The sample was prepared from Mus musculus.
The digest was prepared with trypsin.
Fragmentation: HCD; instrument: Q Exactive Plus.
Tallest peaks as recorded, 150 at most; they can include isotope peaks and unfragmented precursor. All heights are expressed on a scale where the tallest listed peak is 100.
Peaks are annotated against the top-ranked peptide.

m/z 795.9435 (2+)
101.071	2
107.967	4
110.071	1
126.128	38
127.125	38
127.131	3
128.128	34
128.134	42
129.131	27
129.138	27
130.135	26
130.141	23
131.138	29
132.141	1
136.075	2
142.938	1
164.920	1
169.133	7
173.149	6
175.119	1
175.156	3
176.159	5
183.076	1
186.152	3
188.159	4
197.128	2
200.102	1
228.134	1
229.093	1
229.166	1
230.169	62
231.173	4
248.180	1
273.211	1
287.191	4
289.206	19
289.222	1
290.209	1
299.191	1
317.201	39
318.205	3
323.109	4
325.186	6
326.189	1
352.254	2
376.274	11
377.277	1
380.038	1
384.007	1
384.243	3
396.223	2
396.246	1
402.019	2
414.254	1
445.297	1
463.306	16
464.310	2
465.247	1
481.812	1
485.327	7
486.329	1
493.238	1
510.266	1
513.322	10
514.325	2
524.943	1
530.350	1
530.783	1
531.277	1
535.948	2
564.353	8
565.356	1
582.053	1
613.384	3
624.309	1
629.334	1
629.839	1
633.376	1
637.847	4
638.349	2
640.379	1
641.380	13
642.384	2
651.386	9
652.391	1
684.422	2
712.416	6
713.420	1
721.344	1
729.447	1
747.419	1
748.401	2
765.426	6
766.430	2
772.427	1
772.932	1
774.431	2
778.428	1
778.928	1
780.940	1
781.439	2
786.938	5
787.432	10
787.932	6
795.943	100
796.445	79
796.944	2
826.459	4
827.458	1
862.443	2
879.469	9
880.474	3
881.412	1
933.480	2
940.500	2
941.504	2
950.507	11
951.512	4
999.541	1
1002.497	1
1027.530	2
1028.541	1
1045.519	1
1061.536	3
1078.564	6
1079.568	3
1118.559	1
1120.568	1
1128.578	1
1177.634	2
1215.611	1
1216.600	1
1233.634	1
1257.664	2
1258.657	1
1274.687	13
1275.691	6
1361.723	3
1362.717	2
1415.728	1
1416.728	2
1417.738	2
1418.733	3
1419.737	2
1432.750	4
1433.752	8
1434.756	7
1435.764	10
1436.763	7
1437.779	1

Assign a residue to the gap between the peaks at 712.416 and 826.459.
Between the peaks lies a gap of 114.043, matching asparagine (N), for which the residue mass is 114.043.

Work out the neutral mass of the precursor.
By the relation M = (m/z − 1.00728) × 2, M is 1589.872 Da.

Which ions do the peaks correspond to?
[(101.071, "Q immonium"), (126.128, "reporter"), (127.125, "reporter"), (127.131, "reporter"), (128.128, "reporter"), (128.134, "reporter"), (129.131, "reporter"), (129.138, "reporter"), (130.135, "reporter"), (130.141, "reporter"), (131.138, "reporter"), (132.141, "reporter 13C"), (169.133, "int. PV-CO"), (197.128, "int. PV"), (200.102, "int. QA"), (228.134, "int. VQ"), (229.093, "int. NN"), (230.169, "cleaved tag"), (231.173, "cleaved tag 13C"), (289.206, "a1"), (290.209, "a1 13C"), (317.201, "b1"), (318.205, "b1 13C"), (325.186, "int. PVQ"), (326.189, "int. PVQ 13C"), (376.274, "y1"), (377.277, "y1 13C"), (396.223, "int. PVQA"), (396.246, "b2-H2O"), (414.254, "b2"), (445.297, "y2-H2O"), (463.306, "y2"), (464.310, "y2 13C"), (485.327, "a3"), (486.329, "a3 13C"), (510.266, "int. PVQAN"), (513.322, "b3"), (514.325, "b3 13C"), (530.783, "y8-H2O++"), (531.277, "y8-NH3++"), (564.353, "y3"), (565.356, "y3 13C"), (613.384, "a4"), (624.309, "int. PVQANN"), (629.334, "y10-NH3++"), (629.839, "y10-NH3++ 13C"), (633.376, "y4-H2O"), (637.847, "y10++"), (638.349, "y10++ 13C"), (641.380, "b4"), (642.384, "b4 13C"), (651.386, "y4"), (652.391, "y4 13C"), (684.422, "a5"), (712.416, "b5"), (713.420, "b5 13C"), (747.419, "y5-H2O"), (748.401, "y5-NH3"), (765.426, "y5"), (766.430, "y5 13C"), (786.938, "p-H2O++"), (787.432, "p-NH3++"), (787.932, "p-NH3++ 13C"), (795.943, "p++"), (796.445, "p++ 13C"), (796.944, "p++ 13C2"), (826.459, "b6"), (827.458, "b6 13C"), (862.443, "y6-NH3"), (879.469, "y6"), (880.474, "y6 13C"), (933.480, "y7-NH3"), (940.500, "b7"), (941.504, "b7 13C"), (950.507, "y7"), (951.512, "y7 13C"), (999.541, "a8"), (1027.530, "b8"), (1028.541, "b8 13C"), (1061.536, "y8-NH3"), (1078.564, "y8"), (1079.568, "y8 13C"), (1128.578, "b9"), (1177.634, "y9"), (1215.611, "b10"), (1257.664, "y10-NH3"), (1258.657, "y10-NH3 13C"), (1274.687, "y10"), (1275.691, "y10 13C")]

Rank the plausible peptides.
1. [+229.1629]-SPVQANNSTSK[+229.1629] - 99%

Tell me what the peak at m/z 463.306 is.
The annotation at m/z 463.306 is y2, which stands for the last 2 residues (SK), charge 1+.

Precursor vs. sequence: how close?
The calculated value is m/z 795.9462, and the resulting error is -3.4 ppm.

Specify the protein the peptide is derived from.
MHC class II regulatory factor RFX1 (Rfx1, P48377), residues 202 to 212 (shared; other genes: 1).